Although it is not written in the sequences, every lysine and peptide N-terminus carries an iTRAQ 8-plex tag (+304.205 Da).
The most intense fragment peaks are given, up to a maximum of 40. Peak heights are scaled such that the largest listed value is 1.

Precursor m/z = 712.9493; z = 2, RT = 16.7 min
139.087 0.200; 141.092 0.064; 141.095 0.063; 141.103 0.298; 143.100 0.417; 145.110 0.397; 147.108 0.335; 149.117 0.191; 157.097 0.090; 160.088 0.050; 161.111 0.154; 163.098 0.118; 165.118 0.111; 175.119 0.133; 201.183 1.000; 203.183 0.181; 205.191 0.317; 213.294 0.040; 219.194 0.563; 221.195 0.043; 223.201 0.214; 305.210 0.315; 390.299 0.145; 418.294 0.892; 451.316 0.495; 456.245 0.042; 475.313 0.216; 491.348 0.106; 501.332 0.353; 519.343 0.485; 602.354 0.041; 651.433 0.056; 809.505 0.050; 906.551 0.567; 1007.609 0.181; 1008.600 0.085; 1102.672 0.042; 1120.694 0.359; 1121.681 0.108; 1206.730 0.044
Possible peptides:
- LTPGTTVK [0.99]
Modified residues: only the fixed ones | Theoretical neutral mass: 1423.8860 Da | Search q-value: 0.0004 | Protein match: RAB1A, member RAS oncogene family b (A0A3Q1G4W5) | Location: 189-196 | Species: Acanthochromis polyacanthus | Precursor neutral mass: 1423.884 Da
Peaks accounted for: 451.316 = y1; 651.433 = y3; 809.505 = y5; 906.551 = y6; 1007.609 = y7; 418.294 = b1; 519.343 = b2; 501.332 = b2-H2O; 390.299 = a1; 491.348 = a2; 456.245 = int PGTTV; 305.210 = whole tag

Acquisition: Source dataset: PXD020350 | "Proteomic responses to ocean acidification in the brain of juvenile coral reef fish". Species of origin: Acanthochromis polyacanthus. Sample details: material: whole brain; time: juvenile, 5 weeks old; extract: protein, tryptic peptides, SCX fractionated; mixed channels: control and elevated CO2 (short-term, long-term, inter-generational) for sensitive and tolerant parental phenotypes. Enzymatic digestion was performed using trypsin. MS used: Q Exactive HF.